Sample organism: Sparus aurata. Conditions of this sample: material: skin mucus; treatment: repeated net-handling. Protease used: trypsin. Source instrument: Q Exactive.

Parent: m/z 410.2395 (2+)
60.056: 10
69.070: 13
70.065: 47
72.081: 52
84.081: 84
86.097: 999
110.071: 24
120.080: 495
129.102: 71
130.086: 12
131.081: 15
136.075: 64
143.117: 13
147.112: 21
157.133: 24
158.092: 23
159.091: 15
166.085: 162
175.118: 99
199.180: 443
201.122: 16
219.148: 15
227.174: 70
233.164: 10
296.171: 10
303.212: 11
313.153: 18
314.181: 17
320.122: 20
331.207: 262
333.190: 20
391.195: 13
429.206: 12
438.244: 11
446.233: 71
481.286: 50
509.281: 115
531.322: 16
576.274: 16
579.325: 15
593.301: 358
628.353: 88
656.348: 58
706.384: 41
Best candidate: LIFDGVR, possible; LLFDGVR, possible
I/L variants: identical fragment masses.
Annotation, taking the likeliest candidate: 86.10 (L/I immonium), 120.08 (F immonium), 199.18 (a2), 593.30 (y5), 331.21 (y3), 175.12 (y1), 446.23 (y4), 227.17 (b2), 72.08 (V immonium), 706.38 (y6), 158.09 (y1-NH3), 320.12 (int(FDG)), 314.18 (y3-NH3), 576.27 (y5-NH3), 429.21 (y4-NH3)